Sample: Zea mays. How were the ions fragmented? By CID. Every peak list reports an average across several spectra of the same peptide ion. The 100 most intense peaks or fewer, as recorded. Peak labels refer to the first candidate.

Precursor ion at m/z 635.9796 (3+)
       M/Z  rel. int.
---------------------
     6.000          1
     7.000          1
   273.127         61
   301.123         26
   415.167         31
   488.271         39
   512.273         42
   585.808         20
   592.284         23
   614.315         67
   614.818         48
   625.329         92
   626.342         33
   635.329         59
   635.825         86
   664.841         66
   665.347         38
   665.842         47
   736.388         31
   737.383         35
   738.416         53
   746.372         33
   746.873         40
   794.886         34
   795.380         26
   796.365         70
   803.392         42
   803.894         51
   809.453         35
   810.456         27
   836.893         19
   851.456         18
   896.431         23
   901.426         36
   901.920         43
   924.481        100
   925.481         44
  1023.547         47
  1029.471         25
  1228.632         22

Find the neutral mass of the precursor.
Taking the proton mass 1.00728 off the m/z and then multiplying by 3 gives 1904.917 Da.

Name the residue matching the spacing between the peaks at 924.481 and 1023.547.
It works out to 99.066, which fits valine (V) (residue mass 99.068).

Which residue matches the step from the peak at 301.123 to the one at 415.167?
That is a gap of 114.044, so it matches asparagine (N) (residue mass 114.043).

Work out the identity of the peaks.
| m/z | ion |
|---|---|
| 488.271 | y5 |
| 625.329 | y6 |
| 738.416 | y7 |
| 809.453 | y8 |
| 924.481 | y9 |
| 1023.547 | y10 |
| 512.273 | y10 2+ |
| 585.808 | y11 2+ |
| 614.315 | y12 2+ |
| 664.841 | y13 2+ |
| 746.372 | y14 2+ |
| 803.392 | y15 2+ |
| 896.431 | y16 2+ |
| 301.123 | b2 |
| 415.167 | b3 |
| 794.886 | y15-NH3 2+ |
| 273.127 | a2 |
| 614.818 | y12 2+ isotope |
| 626.342 | y6 isotope |
| 665.347 | y13 2+ isotope |
| 665.842 | y13 2+ 2nd isotope |
| 746.873 | y14 2+ isotope |
| 795.380 | y15-NH3 2+ isotope |
| 803.894 | y15 2+ isotope |
| 810.456 | y8 isotope |
| 925.481 | y9 isotope |

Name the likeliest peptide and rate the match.
1. NWNYTGFVDAIHNGLGK (99%)

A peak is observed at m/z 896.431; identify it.
Identity of m/z 896.431: y16 2+ - the last 16 residues (WNYTGFVDAIHNGLGK), charge 2+.

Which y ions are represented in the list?
y5, y6, y7, y8, y9, y10, y11, y12, y13, y14, y15 and y16.

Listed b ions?
b2 and b3.

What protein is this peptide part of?
Pyruvate decarboxylase 3 (PDC3, Q05327), residues 126 to 142.